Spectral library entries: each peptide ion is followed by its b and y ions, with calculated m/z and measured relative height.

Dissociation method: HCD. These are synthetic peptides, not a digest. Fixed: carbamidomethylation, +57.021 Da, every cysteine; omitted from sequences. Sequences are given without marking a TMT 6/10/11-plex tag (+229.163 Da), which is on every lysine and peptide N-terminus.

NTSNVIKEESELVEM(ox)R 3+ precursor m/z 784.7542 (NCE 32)
<pre>
mz 175.119 intens 285 <y1>
mz 322.154 intens 285 <y2>
mz 344.213 intens 143 <b1>
mz 608.377 intens 285 <b7++>
mz 646.336 intens 143 <b4>
mz 672.898 intens 285 <b8++>
mz 737.419 intens 285 <b9++>
mz 745.404 intens 143 <b5>
mz 845.457 intens 571 <b11++>
mz 901.999 intens 428 <b12++>
mz 951.533 intens 428 <b13++>
mz 1016.054 intens 999 <b14++>
</pre>

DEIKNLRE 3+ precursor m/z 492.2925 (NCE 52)
<pre>
mz 148.060 intens 40 <y1>
mz 304.162 intens 100 <y2>
mz 345.197 intens 619 <b1>
mz 417.246 intens 80 <y3>
mz 472.794 intens 250 <b4++>
mz 474.240 intens 999 <b2>
mz 501.319 intens 60 <y6++>
mz 529.816 intens 80 <b5++>
mz 531.289 intens 90 <y4>
mz 587.324 intens 250 <b3>
</pre>

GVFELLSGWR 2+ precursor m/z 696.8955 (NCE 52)
<pre>
mz 175.119 intens 929 <y1>
mz 287.192 intens 999 <b1>
mz 361.198 intens 90 <y2>
mz 386.260 intens 839 <b2>
mz 418.220 intens 80 <y3>
mz 505.252 intens 100 <y4>
mz 533.328 intens 549 <b3>
mz 618.336 intens 40 <y5>
mz 662.371 intens 919 <b4>
mz 731.420 intens 60 <y6>
mz 775.455 intens 160 <b5>
mz 888.539 intens 30 <b6>
</pre>

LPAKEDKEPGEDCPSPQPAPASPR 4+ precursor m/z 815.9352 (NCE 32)
<pre>
mz 264.150 intens 81 <y5++>
mz 272.172 intens 32 <y2>
mz 343.254 intens 193 <b1>
mz 348.195 intens 81 <y7++>
mz 359.204 intens 16 <y3>
mz 460.751 intens 145 <y9++>
mz 499.326 intens 16 <b5++>
mz 527.294 intens 258 <y5>
mz 533.662 intens 97 <b8+++>
mz 552.793 intens 32 <y11++>
mz 556.839 intens 177 <b6++>
mz 585.020 intens 16 <b10+++>
mz 598.331 intens 64 <y6>
mz 628.034 intens 48 <b11+++>
mz 666.377 intens 354 <b12+++>
mz 695.383 intens 999 <y7>
mz 719.720 intens 242 <b13+++>
mz 735.468 intens 16 <b7++>
mz 752.071 intens 81 <b14+++>
mz 781.082 intens 467 <b15+++>
mz 799.990 intens 97 <b8++>
mz 813.433 intens 32 <b16+++>
mz 823.442 intens 64 <y8>
mz 856.119 intens 210 <b17+++>
mz 920.495 intens 467 <y9>
mz 941.548 intens 32 <b11++>
mz 973.495 intens 32 <y23+++>
mz 999.062 intens 129 <b12++>
mz 1007.527 intens 64 <y10>
mz 1075.031 intens 32 <y18++>
mz 1079.077 intens 81 <b13++>
mz 1104.580 intens 81 <y11>
mz 1112.672 intens 16 <b6>
mz 1171.119 intens 113 <b15++>
mz 1264.610 intens 48 <y12>
mz 1283.675 intens 32 <b17++>
</pre>

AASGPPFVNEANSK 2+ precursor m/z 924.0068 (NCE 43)
<pre>
mz 301.207 intens 999 <b1>
mz 372.244 intens 779 <b2>
mz 376.276 intens 380 <y1>
mz 459.276 intens 709 <b3>
mz 463.308 intens 330 <y2>
mz 516.298 intens 879 <b4>
mz 577.351 intens 210 <y3>
mz 613.351 intens 230 <b5>
mz 648.388 intens 240 <y4>
mz 666.361 intens 30 <y10++>
mz 710.403 intens 20 <b6>
mz 777.430 intens 90 <y5>
mz 857.472 intens 190 <b7>
mz 891.473 intens 150 <y6>
mz 956.540 intens 60 <b8>
mz 990.542 intens 60 <y7>
mz 1070.583 intens 50 <b9>
mz 1137.610 intens 20 <y8>
mz 1199.626 intens 20 <b10>
mz 1234.663 intens 30 <y9>
mz 1331.716 intens 20 <y10>
</pre>